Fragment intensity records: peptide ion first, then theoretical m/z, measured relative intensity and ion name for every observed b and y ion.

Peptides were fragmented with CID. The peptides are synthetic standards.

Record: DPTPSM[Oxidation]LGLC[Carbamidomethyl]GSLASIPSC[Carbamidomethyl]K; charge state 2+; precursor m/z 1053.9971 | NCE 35
307.14 = 2 [y2]
314.13 = 3 [b3]
394.18 = 4 [y3]
491.23 = 100 [y4]
498.22 = 2 [b5]
604.31 = 12 [y5]
645.25 = 3 [b6]
691.34 = 16 [y6]
731.87 = 1 [y14(2+)]
758.34 = 10 [b7]
762.38 = 12 [y7]
805.39 = 1 [y15(2+)]
815.36 = 3 [b8]
875.47 = 4 [y8]
897.43 = 78 [y17(2+)]
928.44 = 10 [b9]
947.96 = 29 [y18(2+)]
962.50 = 5 [y9]
996.48 = 5 [y19(2+)]
1019.52 = 15 [y10]
1088.48 = 7 [b10]
1145.50 = 2 [b11]
1179.55 = 17 [y11]
1232.53 = 2 [b12]
1292.63 = 5 [y12]
1345.61 = 8 [b13]
1349.66 = 21 [y13]
1416.65 = 14 [b14]
1462.74 = 8 [y14]
1503.68 = 6 [b15]
1609.77 = 2 [y15]
1616.77 = 47 [b16]
1696.81 = 1 [y16]
1793.86 = 6 [y17]
1960.88 = 2 [b19]

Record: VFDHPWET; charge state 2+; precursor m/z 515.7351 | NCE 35
247.14 = 14 [b2]
249.11 = 4 [y2]
362.17 = 4 [b3]
392.67 = 13 [y6(2+)]
435.19 = 2 [y3]
456.21 = 85 [b7(2+)]
466.20 = 3 [y7(2+)]
499.23 = 22 [b4]
532.24 = 16 [y4]
596.28 = 2 [b5]
669.30 = 3 [y5]
782.36 = 26 [b6]
784.33 = 36 [y6]
911.40 = 100 [b7]
931.39 = 7 [y7]

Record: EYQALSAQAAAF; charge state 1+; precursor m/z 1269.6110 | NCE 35
605.29 = 3 [b5]
665.33 = 2 [y7]
692.33 = 1 [b6]
763.36 = 4 [b7]
778.41 = 2 [y8]
849.45 = 2 [y9]
891.42 = 8 [b8]
962.46 = 27 [b9]
977.51 = 2 [y10]
1033.49 = 54 [b10]
1104.53 = 100 [b11]

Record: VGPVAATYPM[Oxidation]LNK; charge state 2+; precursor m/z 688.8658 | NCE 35
254.15 = 5 [b3]
261.16 = 3 [y2]
353.22 = 13 [b4]
374.24 = 3 [y3]
424.26 = 32 [b5]
441.72 = 2 [y7(2+)]
477.24 = 4 [y8(2+)]
495.29 = 31 [b6]
521.28 = 2 [y4]
596.34 = 14 [b7]
610.82 = 95 [y11(2+)]
618.33 = 70 [y5]
639.33 = 18 [y12(2+)]
759.40 = 27 [b8]
781.39 = 59 [y6]
882.44 = 77 [y7]
953.48 = 100 [y8]
1003.49 = 3 [b10]
1024.51 = 59 [y9]
1116.58 = 8 [b11]
1123.58 = 4 [y10]
1230.62 = 6 [b12]

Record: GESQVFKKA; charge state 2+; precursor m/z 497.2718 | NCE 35
187.07 = 8 [b2]
218.15 = 18 [y2]
274.10 = 5 [b3]
346.24 = 8 [y3]
360.72 = 3 [y6(2+)]
402.16 = 3 [b4]
404.24 = 100 [y7(2+)]
452.75 = 6 [b8(2+)]
468.76 = 3 [y8(2+)]
501.23 = 4 [b5]
592.38 = 20 [y5]
648.30 = 10 [b6]
720.44 = 6 [y6]
776.39 = 5 [b7]
807.47 = 17 [y7]

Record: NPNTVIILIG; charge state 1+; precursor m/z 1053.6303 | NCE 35
326.15 = 2 [b3]
427.19 = 1 [b4]
526.26 = 3 [b5]
639.35 = 10 [b6]
752.43 = 30 [b7]
865.51 = 47 [b8]
978.60 = 100 [b9]

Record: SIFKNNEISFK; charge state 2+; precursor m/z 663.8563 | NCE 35
201.12 = 4 [b2]
294.18 = 6 [y2]
295.67 = 1 [b5(2+)]
348.19 = 4 [b3]
381.21 = 19 [y3]
476.29 = 3 [b4]
490.26 = 15 [y8(2+)]
494.30 = 15 [y4]
563.80 = 100 [y9(2+)]
590.33 = 5 [b5]
620.34 = 5 [y10(2+)]
623.34 = 5 [y5]
704.37 = 2 [b6]
737.38 = 13 [y6]
833.42 = 10 [b7]
851.43 = 63 [y7]
946.50 = 8 [b8]
979.52 = 22 [y8]
1033.53 = 6 [b9]
1126.59 = 21 [y9]
1180.60 = 5 [b10]

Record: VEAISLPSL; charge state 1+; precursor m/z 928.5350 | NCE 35
300.16 = 6 [b3]
316.19 = 9 [y3]
413.24 = 4 [b4]
429.27 = 6 [y4]
500.27 = 27 [b5]
516.30 = 4 [y5]
613.36 = 100 [b6]
629.39 = 2 [y6]
700.42 = 3 [y7]
797.44 = 4 [b8]

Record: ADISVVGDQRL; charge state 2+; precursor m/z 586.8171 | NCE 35
288.20 = 4 [y2]
300.16 = 4 [b3]
387.19 = 7 [b4]
416.26 = 55 [y3]
437.24 = 2 [y8(2+)]
486.26 = 24 [b5]
493.79 = 16 [y9(2+)]
521.27 = 100 [b10(2+)]
531.29 = 19 [y4]
551.30 = 5 [y10(2+)]
642.35 = 7 [b7]
687.38 = 80 [y6]
757.37 = 8 [b8]
786.45 = 11 [y7]
873.48 = 17 [y8]
885.43 = 3 [b9]
1041.53 = 4 [b10]

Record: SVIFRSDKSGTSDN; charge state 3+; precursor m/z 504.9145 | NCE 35
187.11 = 5 [b2]
493.19 = 2 [y5]
607.28 = 11 [y11(2+)]
633.33 = 1 [b12(2+)]
663.82 = 100 [y12(2+)]
690.39 = 11 [b6]

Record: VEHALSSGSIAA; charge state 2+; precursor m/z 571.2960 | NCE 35
274.18 = 2 [y3]
366.18 = 2 [b3]
418.23 = 2 [y5]
434.71 = 3 [b9(2+)]
437.21 = 2 [b4]
457.24 = 1 [y10(2+)]
491.25 = 23 [b10(2+)]
505.26 = 7 [y6]
521.76 = 4 [y11(2+)]
526.77 = 100 [b11(2+)]
550.30 = 15 [b5]
592.29 = 7 [y7]
637.33 = 7 [b6]
705.38 = 2 [y8]
724.36 = 3 [b7]
781.38 = 2 [b8]
868.42 = 12 [b9]
981.50 = 21 [b10]